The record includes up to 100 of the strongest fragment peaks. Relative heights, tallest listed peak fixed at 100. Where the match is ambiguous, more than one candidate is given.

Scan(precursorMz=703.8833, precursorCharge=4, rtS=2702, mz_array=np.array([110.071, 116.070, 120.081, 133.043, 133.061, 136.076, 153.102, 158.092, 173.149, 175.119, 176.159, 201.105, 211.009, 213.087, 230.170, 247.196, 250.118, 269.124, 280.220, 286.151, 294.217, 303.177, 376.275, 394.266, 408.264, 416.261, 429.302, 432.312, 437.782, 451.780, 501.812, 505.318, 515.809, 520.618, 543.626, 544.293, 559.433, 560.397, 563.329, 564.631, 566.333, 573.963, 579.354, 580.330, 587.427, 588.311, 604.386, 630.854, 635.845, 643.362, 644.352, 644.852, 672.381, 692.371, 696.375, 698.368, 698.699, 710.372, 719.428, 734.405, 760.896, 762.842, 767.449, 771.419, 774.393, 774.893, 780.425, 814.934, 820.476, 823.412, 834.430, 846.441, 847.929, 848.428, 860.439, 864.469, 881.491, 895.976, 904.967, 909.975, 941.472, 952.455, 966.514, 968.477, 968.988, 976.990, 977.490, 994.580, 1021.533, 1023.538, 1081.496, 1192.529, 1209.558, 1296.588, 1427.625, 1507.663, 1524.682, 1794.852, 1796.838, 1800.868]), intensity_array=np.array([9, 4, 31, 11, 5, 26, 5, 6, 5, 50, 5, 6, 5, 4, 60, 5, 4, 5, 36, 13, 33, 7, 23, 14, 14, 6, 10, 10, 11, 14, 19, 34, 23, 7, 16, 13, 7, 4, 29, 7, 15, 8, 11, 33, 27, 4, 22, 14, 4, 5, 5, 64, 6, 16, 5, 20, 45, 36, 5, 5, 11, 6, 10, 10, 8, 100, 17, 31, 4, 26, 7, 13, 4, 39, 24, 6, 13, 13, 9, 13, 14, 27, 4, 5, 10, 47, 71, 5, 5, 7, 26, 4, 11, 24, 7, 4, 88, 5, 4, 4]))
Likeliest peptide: (tmt)-K(tmt)LRGEDGESEC(cam)VINYVEK(tmt)
Certainty: firm, 99%
Alternative assignments: none
Mods: a TMT 6/10/11-plex tag on the N-terminus, a TMT 6/10/11-plex tag on K1, carbamidomethylation on C11 and a TMT 6/10/11-plex tag on K18
Calculated mass: 2811.5045 Da
Precursor error: -0.2 ppm
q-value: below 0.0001
Neutral mass: 2811.504 Da
Stretches of unproven order: L2-D6, G7-E8, S9-E10
Fragment matches:
imm. C(cam) 133.04
imm. Y 136.08
whole tag 230.17
b(1)++ 294.22
y(1) 376.28
y(2) 505.32
b(10)+++ 520.62
a(1) 559.43
b(11)+++ 573.96
b(6)++ 579.35
b(1) 587.43
y(3) 604.39
b(8)++ 672.38
y(4) 767.45
b(10)-H2O++ 771.42
b(10)++ 780.43
b(11)++ 860.44
y(5)-NH3 864.47
y(5) 881.49
b(12)++ 909.98
b(13)++ 966.51
y(6) 994.58
b(14)++ 1023.54
Probably co-isolated: (tmt)-K(tmt)PMSQEEMEFIQR, 3+, precursor 704.37. Ions: y(1) 175.12, y(2) 303.18, y(3) 416.26, y(4) 563.33, y(5) 692.37, y(6) 823.41, y(7) 952.46, y(8) 1081.50, y(9) 1209.56, y(10) 1296.59, y(11) 1427.63, y(12) 1524.68

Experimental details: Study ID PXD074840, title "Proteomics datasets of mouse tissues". The sample was taken from Mus musculus. Tissue-resolved proteome and N-glycoproteome atlas of adult male and female C57BL/6N mice across many tissues. Each tissue was analysed as a TMT 11-plex set of five males and five females plus a pooled reference. enzyme=trypsin. The instrument was Orbitrap Exploris 240, and the fragmentation method was HCD.